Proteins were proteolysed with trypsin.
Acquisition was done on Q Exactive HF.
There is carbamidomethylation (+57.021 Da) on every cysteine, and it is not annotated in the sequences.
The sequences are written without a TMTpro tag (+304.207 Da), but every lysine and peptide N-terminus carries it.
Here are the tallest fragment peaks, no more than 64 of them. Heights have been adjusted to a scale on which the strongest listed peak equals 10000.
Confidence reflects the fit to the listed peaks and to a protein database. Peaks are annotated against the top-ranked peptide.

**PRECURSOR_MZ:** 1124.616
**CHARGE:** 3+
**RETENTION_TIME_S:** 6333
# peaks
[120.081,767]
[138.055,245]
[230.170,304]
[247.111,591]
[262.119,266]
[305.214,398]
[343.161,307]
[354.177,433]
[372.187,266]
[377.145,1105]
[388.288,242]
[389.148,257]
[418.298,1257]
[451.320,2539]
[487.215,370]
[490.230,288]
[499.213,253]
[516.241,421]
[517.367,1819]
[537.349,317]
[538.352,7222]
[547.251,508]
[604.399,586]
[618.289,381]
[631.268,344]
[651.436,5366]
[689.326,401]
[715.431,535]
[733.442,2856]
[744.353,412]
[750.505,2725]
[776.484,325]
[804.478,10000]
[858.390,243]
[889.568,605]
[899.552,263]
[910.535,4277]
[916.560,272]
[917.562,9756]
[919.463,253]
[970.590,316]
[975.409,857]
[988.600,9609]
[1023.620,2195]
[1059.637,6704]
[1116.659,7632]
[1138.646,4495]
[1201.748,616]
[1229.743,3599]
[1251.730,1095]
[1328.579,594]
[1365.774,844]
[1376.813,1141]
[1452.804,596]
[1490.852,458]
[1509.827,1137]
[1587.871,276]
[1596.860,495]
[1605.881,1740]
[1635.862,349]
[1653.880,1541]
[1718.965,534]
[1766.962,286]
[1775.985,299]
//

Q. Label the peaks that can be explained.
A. y1 (451.320), y2 (538.352), y3 (651.436), y4 (750.505), y5 (910.535), y6 (1023.620), y7 (1138.646), y8 (1251.730), y9 (1365.774), y10 (1452.804), y11 (1509.827), y12 (1596.860), y13 (1653.880), y14 (1766.962), b1 (418.298), b2 (517.367), b3 (604.399), b4 (733.442), b5 (804.478), b6 (917.562), b7 (988.600), b8 (1059.637), b9 (1116.659), b10 (1229.743), b11 (1376.813), b12 (1490.852), b13 (1605.881), b14 (1718.965), b15 (1775.985), y13-H2O (1635.862), b4-H2O (715.431), b6-H2O (899.552), b7-H2O (970.590), b13-H2O (1587.871), a5 (776.484), a6 (889.568), a10 (1201.748), internal FN (262.119), internal NDL (343.161), internal GSNI (372.187), internal FND (377.145), internal DLC (389.148), internal IFND (490.230), imm(F) (120.081), tag ion (305.214)

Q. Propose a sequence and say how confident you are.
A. LVSEAIAAGIFNDLGSGSNIDLCVISK
Estimated probability: 99%

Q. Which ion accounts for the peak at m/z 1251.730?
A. Assignment for m/z 1251.730: y8, i.e. the last 8 residues (IDLCVISK), charge 1+.

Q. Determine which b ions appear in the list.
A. b1, b2, b3, b4, b5, b6, b7, b8, b9, b10, b11, b12, b13, b14 and b15.

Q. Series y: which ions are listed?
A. y1, y2, y3, y4, y5, y6, y7, y8, y9, y10, y11, y12, y13 and y14.